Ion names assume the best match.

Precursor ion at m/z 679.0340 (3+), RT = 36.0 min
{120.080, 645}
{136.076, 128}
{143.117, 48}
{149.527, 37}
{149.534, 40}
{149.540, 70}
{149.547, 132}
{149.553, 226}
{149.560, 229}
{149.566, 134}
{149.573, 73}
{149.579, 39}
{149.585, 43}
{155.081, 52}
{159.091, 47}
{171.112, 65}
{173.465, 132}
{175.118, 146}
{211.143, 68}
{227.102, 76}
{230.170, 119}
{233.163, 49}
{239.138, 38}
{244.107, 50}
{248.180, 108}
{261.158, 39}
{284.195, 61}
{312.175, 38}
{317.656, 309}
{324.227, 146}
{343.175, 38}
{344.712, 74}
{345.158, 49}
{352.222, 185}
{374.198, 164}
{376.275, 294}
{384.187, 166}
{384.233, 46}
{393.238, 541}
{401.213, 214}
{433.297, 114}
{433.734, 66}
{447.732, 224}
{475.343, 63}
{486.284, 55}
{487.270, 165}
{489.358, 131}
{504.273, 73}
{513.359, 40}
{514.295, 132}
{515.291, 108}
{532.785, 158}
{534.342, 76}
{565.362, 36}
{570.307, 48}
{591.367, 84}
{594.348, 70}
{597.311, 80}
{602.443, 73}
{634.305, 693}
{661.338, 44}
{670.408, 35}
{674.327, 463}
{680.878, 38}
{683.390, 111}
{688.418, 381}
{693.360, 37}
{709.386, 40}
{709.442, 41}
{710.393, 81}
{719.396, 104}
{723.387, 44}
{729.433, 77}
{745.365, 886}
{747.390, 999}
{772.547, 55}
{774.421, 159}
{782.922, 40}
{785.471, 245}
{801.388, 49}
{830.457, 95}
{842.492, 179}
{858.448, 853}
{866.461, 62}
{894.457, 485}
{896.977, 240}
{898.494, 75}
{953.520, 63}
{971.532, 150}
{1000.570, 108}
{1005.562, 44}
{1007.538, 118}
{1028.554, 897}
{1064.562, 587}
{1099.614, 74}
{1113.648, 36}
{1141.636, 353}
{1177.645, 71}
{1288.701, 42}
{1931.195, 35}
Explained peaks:
- y1 +R, 175.12
- y3 +PE, 401.21
- y4 +L, 514.30
- y5 +C(cam), 674.33
- y6 +A, 745.37
- y7 +L, 858.45
- y8 +I, 971.53
- y9 +G, 1028.55
- y10 +L, 1141.64
- y11 +F, 1288.70
- b3 +(tmt)-GEA, 487.27
- b4 +M(ox), 634.31
- b5 +L, 747.39
- b6 +F, 894.46
- b7 +L, 1007.54
- b8 +G, 1064.56
- b9 +I, 1177.65
- y3-NH3, 384.19
- y8-H2O, 953.52
- b4-CH4SO, 570.31
- b5-CH4SO, 683.39
- b6-CH4SO, 830.46
- b8-CH4SO, 1000.57
- b9-CH4SO, 1113.65
- a5, 719.40
- a6, 866.46
- internal LG-CO, 143.12
- internal LG, 171.11
- internal LP, 211.14
- internal PE, 227.10
- internal LF-CO, 233.16
- internal LF, 261.16
- internal LGI, 284.20
- internal LAC(cam), 345.16
- immonium F, 120.08
- intact tag, 230.17
Leading candidate: (tmt)-GEAM(ox)LFLGILAC(cam)LPER (near certain, 99%)
PTMs: a TMT 6/10/11-plex tag on the N-terminus, oxidation on M4 and carbamidomethylation on C12
Molecular formula: C88[13C]4H152N21[15N]O25S2
Precursor mass error: -2.1 ppm
Share of listed intensity explained: 57%
Protein: N-acetyltransferase-like protein (CTHT_0055410, G0SC02)
Taxon: Chaetomium thermophilum
Precursor neutral mass: 2034.080 Da

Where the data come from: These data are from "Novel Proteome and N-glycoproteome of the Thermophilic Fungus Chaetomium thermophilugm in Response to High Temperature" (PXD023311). The analysed material came from Thermochaetoides thermophila. The sample: strain: CGMCC 3.17990; material: mycelium; medium: CCM medium; time: 3 days growth; temperature: 30, 50 and 55 °C mixed in one TMT set; fraction: 6. Peptides were generated by digestion with trypsin. Spectra from Q Exactive Plus, fragmentation method HCD.